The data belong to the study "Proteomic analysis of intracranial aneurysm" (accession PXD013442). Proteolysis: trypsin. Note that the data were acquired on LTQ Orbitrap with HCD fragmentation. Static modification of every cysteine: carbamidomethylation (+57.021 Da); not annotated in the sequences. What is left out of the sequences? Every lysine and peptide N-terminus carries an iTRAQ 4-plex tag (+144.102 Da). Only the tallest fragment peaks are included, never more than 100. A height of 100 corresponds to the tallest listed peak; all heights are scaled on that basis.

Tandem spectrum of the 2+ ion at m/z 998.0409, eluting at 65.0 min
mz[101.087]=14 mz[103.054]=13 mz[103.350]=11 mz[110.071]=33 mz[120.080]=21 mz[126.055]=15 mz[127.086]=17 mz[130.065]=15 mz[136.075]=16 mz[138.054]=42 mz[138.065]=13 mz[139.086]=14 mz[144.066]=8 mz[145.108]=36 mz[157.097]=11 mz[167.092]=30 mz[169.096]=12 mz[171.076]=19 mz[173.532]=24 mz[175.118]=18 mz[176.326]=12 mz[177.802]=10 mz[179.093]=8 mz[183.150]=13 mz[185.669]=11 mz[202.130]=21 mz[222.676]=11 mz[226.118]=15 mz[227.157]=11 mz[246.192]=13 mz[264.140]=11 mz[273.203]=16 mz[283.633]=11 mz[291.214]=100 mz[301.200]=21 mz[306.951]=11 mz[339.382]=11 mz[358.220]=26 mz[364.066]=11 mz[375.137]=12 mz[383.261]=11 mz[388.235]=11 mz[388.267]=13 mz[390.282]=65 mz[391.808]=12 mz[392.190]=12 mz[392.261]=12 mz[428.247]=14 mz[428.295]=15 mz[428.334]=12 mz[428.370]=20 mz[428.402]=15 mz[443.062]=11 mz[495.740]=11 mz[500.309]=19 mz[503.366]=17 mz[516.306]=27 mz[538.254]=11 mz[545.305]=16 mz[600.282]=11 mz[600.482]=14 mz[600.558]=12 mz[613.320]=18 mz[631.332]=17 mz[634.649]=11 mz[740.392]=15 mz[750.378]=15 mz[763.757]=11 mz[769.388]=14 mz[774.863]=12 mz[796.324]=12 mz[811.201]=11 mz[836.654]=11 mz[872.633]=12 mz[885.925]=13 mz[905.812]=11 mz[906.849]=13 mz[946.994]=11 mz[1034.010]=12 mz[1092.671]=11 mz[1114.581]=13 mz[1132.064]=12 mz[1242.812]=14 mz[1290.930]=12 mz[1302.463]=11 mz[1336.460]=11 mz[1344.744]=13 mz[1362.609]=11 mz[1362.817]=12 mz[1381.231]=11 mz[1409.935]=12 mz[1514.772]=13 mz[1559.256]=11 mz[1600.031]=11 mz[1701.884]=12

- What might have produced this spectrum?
  GVGWSHPLPQCEIVK, probability 0.99

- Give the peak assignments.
  110.071 is Imm-H; 145.108 is tag ion; 202.130 is b1; 273.203 is a2; 291.214 is y1; 301.200 is b2; 358.220 is b3; 390.282 is y2; 503.366 is y3; 613.320 is b5-H2O; 631.332 is b5; 750.378 is b6-H2O

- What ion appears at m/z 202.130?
  m/z 202.130 is labelled b1, which refers to the first residue (G), charge 1+.

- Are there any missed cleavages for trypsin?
  Missed sites: 0.

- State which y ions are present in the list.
  y1, y2 and y3.